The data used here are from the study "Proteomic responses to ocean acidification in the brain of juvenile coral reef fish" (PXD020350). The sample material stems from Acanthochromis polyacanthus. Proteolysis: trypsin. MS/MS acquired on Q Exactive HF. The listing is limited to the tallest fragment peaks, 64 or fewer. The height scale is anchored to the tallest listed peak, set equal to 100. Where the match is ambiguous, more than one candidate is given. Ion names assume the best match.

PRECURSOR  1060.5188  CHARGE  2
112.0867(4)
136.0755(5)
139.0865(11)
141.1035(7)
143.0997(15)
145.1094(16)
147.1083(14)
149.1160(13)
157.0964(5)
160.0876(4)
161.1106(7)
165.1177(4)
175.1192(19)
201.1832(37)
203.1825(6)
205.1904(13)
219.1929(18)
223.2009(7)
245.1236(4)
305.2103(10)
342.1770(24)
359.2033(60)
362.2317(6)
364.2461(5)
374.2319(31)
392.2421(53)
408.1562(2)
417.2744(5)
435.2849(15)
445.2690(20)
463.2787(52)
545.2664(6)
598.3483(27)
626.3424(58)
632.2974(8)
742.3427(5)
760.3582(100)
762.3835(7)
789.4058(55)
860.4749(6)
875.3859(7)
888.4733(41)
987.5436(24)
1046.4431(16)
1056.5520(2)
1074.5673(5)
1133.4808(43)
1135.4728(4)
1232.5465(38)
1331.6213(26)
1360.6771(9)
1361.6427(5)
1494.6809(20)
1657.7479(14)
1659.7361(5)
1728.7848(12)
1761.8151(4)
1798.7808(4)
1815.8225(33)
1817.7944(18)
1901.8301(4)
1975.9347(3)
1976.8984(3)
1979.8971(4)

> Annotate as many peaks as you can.
175.1192 = y1 +R, 359.2033 = y3 +PS, 545.2664 = y5 +GE, 632.2974 = y6 +S, 760.3582 = y8 +GA, 875.3859 = y9 +D, 1046.4431 = y11 +GN, 1133.4808 = y12 +S, 1232.5465 = y13 +V, 1331.6213 = y14 +V, 1494.6809 = y15 +Y, 1657.7479 = y16 +Y, 1728.7848 = y17 +A, 392.2421 = b1 +(+304.21)-S, 463.2787 = b2 +A, 626.3424 = b3 +Y, 789.4058 = b4 +Y, 888.4733 = b5 +V, 987.5436 = b6 +V, 1074.5673 = b7 +S, 1360.6771 = b10 +GND, 1761.8151 = b15, 245.1236 = y2-NH3, 342.1770 = y3-NH3, 742.3427 = y8-H2O, 445.2690 = b2-H2O, 1056.5520 = b7-H2O, 364.2461 = a1, 435.2849 = a2, 598.3483 = a3, 860.4749 = a5, 112.0867 = imm. R-NH3, 136.0755 = imm. Y, 305.2103 = whole tag

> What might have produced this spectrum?
* (+304.21)-SAYYVVSGNDGASGEPSR (confidence 90%)

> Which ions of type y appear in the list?
y1, y3, y5, y6, y8, y9, y11, y12, y13, y14, y15, y16 and y17.

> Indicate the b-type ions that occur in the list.
b1, b2, b3, b4, b5, b6, b7, b10 and b15.

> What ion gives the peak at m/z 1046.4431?
The peak at m/z 1046.4431 comes from y11, that is, the last 11 residues (GNDGASGEPSR), charge 1+.

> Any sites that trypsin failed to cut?
No site was missed.